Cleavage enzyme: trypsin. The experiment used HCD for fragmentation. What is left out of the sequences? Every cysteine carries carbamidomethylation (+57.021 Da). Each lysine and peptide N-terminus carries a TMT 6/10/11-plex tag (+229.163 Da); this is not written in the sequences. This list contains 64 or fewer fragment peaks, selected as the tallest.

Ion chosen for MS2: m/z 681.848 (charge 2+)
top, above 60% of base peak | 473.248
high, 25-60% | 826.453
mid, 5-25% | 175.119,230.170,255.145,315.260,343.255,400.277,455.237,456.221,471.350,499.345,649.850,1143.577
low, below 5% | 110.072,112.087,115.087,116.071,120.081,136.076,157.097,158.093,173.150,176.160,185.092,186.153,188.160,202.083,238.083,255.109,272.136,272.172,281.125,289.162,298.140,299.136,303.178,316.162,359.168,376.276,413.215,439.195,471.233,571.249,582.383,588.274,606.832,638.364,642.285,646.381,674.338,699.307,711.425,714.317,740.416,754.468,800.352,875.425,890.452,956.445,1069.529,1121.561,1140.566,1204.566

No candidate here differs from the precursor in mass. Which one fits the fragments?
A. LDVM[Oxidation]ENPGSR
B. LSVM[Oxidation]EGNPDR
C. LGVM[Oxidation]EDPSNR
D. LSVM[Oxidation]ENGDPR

Best fit: C
Matched b and y fragment ions: 2 for A, 2 for B, 9 for C and 3 for D.

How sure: secure
Labelled peaks: 112.087 [imm R-NH3], 157.097 [int GV], 158.093 [y(1)-NH3], 175.119 [y(1)], 185.092 [int PS], 202.083 [int SN], 230.170 [tag ion], 272.136 [y(2)-NH3], 281.125 [int PSN-H2O], 289.162 [y(2)], 299.136 [int PSN], 315.260 [a(1)], 343.255 [b(1)], 400.277 [b(2)], 455.237 [y(4)-H2O], 456.221 [y(4)-NH3], 471.350 [a(3)], 473.248 [y(4)], 499.345 [b(3)], 571.249 [y(5)-NH3], 582.383 [b(4)-CH4SO], 588.274 [y(5)], 646.381 [b(4)], 649.850 [p-CH4SO++], 699.307 [y(6)-H2O], 711.425 [b(5)-CH4SO], 800.352 [y(7)-CH4SO], 826.453 [b(6)-CH4SO], 890.452 [b(6)], 956.445 [y(9)-CH4SO]